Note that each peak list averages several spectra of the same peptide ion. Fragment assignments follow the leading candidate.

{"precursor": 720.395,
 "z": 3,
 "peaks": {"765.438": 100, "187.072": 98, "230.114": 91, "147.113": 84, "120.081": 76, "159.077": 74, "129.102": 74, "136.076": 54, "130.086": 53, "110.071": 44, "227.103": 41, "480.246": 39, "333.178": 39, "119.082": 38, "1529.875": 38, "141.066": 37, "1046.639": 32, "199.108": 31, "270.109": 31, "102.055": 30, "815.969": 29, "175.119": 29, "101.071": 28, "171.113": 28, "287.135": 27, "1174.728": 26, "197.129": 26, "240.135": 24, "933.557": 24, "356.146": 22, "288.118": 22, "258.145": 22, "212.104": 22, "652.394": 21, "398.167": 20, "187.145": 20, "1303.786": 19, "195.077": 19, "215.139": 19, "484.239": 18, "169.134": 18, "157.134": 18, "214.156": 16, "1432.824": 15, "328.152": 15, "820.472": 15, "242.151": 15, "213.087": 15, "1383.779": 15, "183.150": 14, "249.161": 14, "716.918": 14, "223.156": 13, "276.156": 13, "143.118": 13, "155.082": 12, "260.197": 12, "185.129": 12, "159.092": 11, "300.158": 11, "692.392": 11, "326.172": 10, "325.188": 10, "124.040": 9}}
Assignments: 101.071 [Imm-Q]; 102.055 [Imm-E]; 120.081 [Imm-F]; 129.102 [y1-H2O+]; 130.086 [y1-NH3+]; 147.113 [y1+]; 157.134 [int(AI-CO)]; 159.077 [a2+]; 171.113 [int(TP-CO)]; 185.129 [int(AI)]; 187.072 [b2+]; 187.145 [int(LT-CO)]; 197.129 [int(LT-H2O)]; 199.108 [int(TP)]; 212.104 [int(TQ-H2O)]; 214.156 [int(QL-CO)]; 215.139 [int(LT)]; 227.103 [int(PE)]; 230.114 [int(TQ)]; 242.151 [int(QL)]; 258.145 [y2-H2O+]; 270.109 [b3-H2O+]; 276.156 [y2+]; 288.118 [b3+]; 328.152 [int(TPE)]; 333.178 [y3+]; 356.146 [int(PEE)]; 398.167 [b4-H2O+]; 480.246 [y4+]; 484.239 [int(PEEK)]; 652.394 [y11++]; 716.918 [y12++]; 765.438 [y13++]; 815.969 [y14++]; 820.472 [y7+]; 933.557 [y8+]; 1046.639 [y9+]; 1174.728 [y10+]; 1303.786 [y11+]; 1432.824 [y12+]; 1529.875 [y13+]
Putative IDs:
1. GETQLTPEEKLLRAIFGEK [almost certain, 99%]
Calculated monoisotopic mass: 2158.1634 Da
Share of listed intensity explained: 76%
Bond coverage: 14 of 18
Order not fixed by the main ion series: G1-E2, Q4-L5, R13-I15

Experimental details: Sample organism: Escherichia coli. The peptide ions were fragmented by HCD.